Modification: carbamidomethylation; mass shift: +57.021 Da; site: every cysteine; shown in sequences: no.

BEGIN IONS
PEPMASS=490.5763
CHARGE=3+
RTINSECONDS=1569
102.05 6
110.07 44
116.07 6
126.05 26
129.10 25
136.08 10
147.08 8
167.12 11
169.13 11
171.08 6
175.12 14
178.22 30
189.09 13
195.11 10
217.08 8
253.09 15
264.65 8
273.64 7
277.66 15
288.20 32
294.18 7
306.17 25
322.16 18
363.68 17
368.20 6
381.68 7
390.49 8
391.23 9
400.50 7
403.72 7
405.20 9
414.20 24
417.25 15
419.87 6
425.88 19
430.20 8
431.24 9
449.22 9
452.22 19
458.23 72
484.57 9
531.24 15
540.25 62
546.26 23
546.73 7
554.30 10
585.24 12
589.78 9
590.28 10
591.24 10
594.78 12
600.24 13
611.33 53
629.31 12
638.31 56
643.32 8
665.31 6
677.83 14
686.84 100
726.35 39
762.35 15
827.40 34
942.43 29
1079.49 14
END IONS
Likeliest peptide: PPPVHDTDGHELR
Confidence: secure, 99%
Modified residues: none
Molecular formula: C63H96N20O21
Calculated mass: 1468.7059 Da
Error: +0.8 ppm
Matched intensity: 76%
Bond coverage: 12 of 12
Precursor neutral mass: 1468.707 Da
Stretches of unproven order: none
Assigned peaks: {"102.05": "E immonium", "110.07": "H immonium", "167.12": "a2", "175.12": "y1", "189.09": "DT-CO internal", "195.11": "b2", "217.08": "DT internal", "253.09": "HD internal", "264.65": "b5 2+", "277.66": "y4 2+", "288.20": "y2", "294.18": "PPV internal", "306.17": "y5 2+", "322.16": "b6 2+", "363.68": "y6 2+", "391.23": "b4", "405.20": "y7-H2O 2+", "414.20": "y7 2+", "417.25": "y3", "425.88": "y11 3+", "430.20": "b8 2+", "431.24": "PPVH internal", "449.22": "PVHD internal", "458.23": "y12 3+", "484.57": "precursor-H2O 3+", "531.24": "y9-H2O 2+", "540.25": "y9 2+", "554.30": "y4", "589.78": "y10 2+", "590.28": "y10 2+ isotope", "611.33": "y5", "629.31": "y11-H2O 2+", "638.31": "y11 2+", "643.32": "b6", "677.83": "y12-H2O 2+", "686.84": "y12 2+", "726.35": "y6", "827.40": "y7", "942.43": "y8", "1079.49": "y9"}

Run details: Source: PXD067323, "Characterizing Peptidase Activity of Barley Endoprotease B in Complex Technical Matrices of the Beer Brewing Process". The study's record names Hordeum vulgare subsp. vulgare and Komagataella phaffii. The study characterises the cleavage specificity of recombinant barley endoprotease B, secreted by Komagataella phaffii, in four brewing matrices (raw barley, malt, wort and beer). Matrix extracts were incubated in triplicate with the enzyme or with water as a reference. Released peptides were analysed by peptidomics to derive cleavage motifs and gluten peptide hydrolysis. No protease step here; the peptides were measured undigested. Fragmentation was carried out by HCD, with Orbitrap Fusion Lumos as the instrument.